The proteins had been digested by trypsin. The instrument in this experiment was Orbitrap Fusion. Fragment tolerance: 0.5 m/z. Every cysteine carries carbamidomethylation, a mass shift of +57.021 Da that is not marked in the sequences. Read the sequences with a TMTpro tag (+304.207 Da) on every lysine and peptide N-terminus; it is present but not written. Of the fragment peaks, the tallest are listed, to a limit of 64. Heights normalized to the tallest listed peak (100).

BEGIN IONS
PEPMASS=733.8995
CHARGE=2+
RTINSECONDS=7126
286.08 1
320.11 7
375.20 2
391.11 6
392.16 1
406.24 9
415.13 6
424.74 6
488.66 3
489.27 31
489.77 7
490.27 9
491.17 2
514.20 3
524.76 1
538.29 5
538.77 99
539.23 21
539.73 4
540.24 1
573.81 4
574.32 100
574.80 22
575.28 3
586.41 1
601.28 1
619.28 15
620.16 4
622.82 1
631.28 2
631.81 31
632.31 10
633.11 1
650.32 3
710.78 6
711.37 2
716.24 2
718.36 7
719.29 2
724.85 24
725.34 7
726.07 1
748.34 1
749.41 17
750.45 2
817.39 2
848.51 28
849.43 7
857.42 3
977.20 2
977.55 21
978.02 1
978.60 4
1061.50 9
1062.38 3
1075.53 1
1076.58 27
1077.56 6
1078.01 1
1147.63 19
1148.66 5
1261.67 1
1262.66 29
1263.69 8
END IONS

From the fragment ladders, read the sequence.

Precursor neutral mass is 1465.784 Da (m/z 733.8995, charge state 2+).

y ladder, read from the C-terminal end, beginning with water plus a proton (19.018):
y2 320.11: +301.09 = a gap that fits D + W (order open)
y3 391.11: +71.00 = A
y5 619.28: +228.17 = a gap that fits D + L/I, or E + V, or M + P, or N + N (order open)
y6 718.36: +99.08 = V
y? 1061.50: +343.14 = an unread stretch
Interval from the last y ion to the full peptide (MH+): 405.29 = T with the terminal +304.21

The b series is read from the N-terminus and starts from a proton (1.007):
b1 406.24: +405.23 = T with the terminal +304.21
b3 650.32: +244.08 = a gap that fits D + E, or F + P, or L/I + M, or M(+15.99) + P (order open)
b4 749.41: +99.09 = V
b5 848.51: +99.10 = V
b6 977.55: +129.04 = E
b7 1076.58: +99.03 = V
b8 1147.63: +71.05 = A
b9 1262.66: +115.03 = D
Final b -> MH+ less water: 186.12 = W

Result: T<244.08>VVEVADW, incomplete where a mass is shown.

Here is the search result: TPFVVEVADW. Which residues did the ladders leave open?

Gap 244.08 -> PF (244.121)
Calculated mass 1465.778 Da; observed 1465.784 Da.

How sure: almost certain, 99%
What each peak is:
y2: 320.11
y3: 391.11
y3 isotope: 392.16
b1: 406.24
y5: 619.28
y5 isotope: 620.16
b3-18: 632.31
b3-18 isotope: 633.11
b3: 650.32
y6: 718.36
y6 isotope: 719.29
p-18^2: 724.85
b4: 749.41
b4 isotope: 750.45
b5: 848.51
b5 isotope: 849.43
b6: 977.55
y9: 1061.50
y9 isotope: 1062.38
b7: 1076.58
b7 isotope: 1077.56
b8: 1147.63
b8 isotope: 1148.66
b9: 1262.66
b9 isotope: 1263.69